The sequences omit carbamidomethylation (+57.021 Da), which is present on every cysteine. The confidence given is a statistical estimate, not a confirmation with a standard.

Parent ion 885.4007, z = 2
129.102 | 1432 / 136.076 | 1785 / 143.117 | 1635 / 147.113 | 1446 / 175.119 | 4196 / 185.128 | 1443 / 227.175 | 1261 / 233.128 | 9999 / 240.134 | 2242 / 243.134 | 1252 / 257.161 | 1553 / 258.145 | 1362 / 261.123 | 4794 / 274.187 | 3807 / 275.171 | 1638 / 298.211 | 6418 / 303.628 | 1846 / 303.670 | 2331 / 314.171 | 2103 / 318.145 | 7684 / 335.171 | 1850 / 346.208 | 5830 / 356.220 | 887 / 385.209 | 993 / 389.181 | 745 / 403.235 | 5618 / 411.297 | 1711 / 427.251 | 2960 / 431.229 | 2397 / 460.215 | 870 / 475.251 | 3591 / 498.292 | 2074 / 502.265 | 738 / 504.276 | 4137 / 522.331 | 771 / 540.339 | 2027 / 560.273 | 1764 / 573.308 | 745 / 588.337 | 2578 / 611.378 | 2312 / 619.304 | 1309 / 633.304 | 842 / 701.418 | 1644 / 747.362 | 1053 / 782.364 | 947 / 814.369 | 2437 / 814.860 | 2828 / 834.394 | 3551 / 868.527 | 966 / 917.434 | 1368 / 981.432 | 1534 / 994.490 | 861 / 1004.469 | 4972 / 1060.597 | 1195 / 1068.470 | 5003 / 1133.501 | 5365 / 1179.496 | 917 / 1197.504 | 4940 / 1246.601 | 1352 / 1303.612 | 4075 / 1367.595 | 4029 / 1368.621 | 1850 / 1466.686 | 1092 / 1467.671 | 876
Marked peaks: 318.145 = internal-PYG | 403.235 = y3 | 1133.501 = b11-H2O | 1068.470 = y9 | 1004.469 = y9-CH4SO | 1197.504 = y10 | 175.119 = y1 | 504.276 = y4 | 1303.612 = y12-CH4SO | 1367.595 = b13 | 274.187 = y2 | 834.394 = y7 | 814.369 = y14^2 | 431.229 = internal-PYGI | 240.134 = b3 | 136.076 = immonium Y | 560.273 = internal-PYGIE | 257.161 = y2-NH3 | 981.432 = y8 | 917.434 = y8-CH4SO | 619.304 = y5 | 747.362 = y6 | 782.364 = y14-CH4SO^2 | 1179.496 = y10-H2O | 460.215 = b5 | 573.308 = b6 | 389.181 = internal-APYG
Sequence: AAPYGIESM[+15.9949]SQDTEVR
Chance of being right: 99%
Modifications: oxidation on M9; Chemical formula: C73H116N20O29S; Calculated monoisotopic mass: 1768.7938 Da; Bonds covered: 13 of 15; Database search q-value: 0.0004; Neutral mass: 1768.787 Da; Peptide ends: one end was not made by the enzyme; Order not fixed by the main ion series: Y4-G5

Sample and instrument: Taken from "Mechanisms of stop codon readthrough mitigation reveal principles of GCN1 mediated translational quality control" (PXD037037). The study's record names Caenorhabditis elegans and Homo sapiens. The proteins were cleaved with trypsin. Mass spectrometer Q Exactive HF, fragmentation HCD.